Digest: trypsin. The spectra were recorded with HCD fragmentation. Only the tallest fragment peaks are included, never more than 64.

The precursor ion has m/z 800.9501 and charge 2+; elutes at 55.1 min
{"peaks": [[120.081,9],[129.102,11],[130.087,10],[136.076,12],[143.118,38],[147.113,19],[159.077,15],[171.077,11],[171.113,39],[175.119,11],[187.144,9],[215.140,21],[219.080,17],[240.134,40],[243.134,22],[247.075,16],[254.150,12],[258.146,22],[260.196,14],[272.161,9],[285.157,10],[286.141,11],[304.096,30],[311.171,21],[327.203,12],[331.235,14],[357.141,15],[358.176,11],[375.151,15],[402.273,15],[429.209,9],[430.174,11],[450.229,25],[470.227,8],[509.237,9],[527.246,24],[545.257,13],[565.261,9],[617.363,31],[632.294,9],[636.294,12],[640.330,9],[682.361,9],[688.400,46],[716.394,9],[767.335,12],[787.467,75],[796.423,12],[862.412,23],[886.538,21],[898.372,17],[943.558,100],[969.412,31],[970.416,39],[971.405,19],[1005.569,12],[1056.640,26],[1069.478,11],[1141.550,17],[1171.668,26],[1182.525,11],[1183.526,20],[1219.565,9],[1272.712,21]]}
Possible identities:
#1 GLSATDLGVVASQAALK | very high, 99%
Mods: none
Calculated mass: 1599.8832 Da
Cleavages seen: 14 of 16
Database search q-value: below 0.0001
Observed mass: 1599.886 Da
Residues whose order the peaks leave open: G1-L2, S12-Q13
Annotation:
943.558 → y10
787.467 → y8
688.400 → y7
240.134 → b3-18
171.113 → b2
143.118 → a2
617.363 → y6
1171.668 → y12
1056.640 → y11
527.246 → b6-18
258.146 → b3
1272.712 → y13
311.171 → b4-18
886.538 → y9
147.113 → y1
159.077 → int SA
402.273 → y4
375.151 → int SATD
260.196 → y2
331.235 → y3
545.257 → b6
796.423 → b9-18
254.150 → int LSA-18
327.203 → int GVVA
129.102 → y1-18
286.141 → int DLG
130.087 → y1-17
640.330 → b7-18
272.161 → int LSA
Probable second peptide in the scan: DMGLNVAMMADSTSR/2 at m/z 799.85, with y1 175.119, b2 247.075, b3 304.096, y4 450.229, y5 565.261, y6 636.294, y7 767.335, y8 898.372, y9 969.412, y11 1182.525